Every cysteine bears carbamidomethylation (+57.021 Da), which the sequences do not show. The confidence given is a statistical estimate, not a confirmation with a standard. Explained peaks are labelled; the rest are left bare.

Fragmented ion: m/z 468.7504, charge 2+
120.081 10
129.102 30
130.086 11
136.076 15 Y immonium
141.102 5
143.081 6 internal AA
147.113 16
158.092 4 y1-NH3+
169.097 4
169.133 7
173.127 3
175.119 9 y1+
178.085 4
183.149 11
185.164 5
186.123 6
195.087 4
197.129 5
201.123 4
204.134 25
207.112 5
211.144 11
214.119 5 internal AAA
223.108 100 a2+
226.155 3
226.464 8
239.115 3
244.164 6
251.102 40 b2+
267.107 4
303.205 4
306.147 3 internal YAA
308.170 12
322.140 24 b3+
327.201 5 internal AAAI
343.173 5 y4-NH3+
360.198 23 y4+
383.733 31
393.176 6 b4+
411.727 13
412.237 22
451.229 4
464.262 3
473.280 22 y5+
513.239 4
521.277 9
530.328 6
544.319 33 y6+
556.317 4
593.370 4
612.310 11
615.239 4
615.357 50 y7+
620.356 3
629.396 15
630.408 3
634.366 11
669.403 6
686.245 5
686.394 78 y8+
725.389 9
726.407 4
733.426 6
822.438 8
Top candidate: SYAAAIGGAR (0.99)
Molecular formula: C40H65N13O13 | Theoretical neutral mass: 935.4825 Da | Bond coverage: 6 of 9 | Precursor neutral mass: 935.486 Da | Stretches of unproven order: S1-Y2, G7-A9

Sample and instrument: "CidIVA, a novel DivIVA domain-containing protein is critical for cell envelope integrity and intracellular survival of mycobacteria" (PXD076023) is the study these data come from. Sample conditions: organism: Mycobacterium smegmatis; material: cell lysate immunoprecipitate; treatment: anti-FLAG pull-down; time: 12 h growth. Proteins were proteolysed with trypsin. The fragmentation method was HCD, and the measurements were made on orbitrap.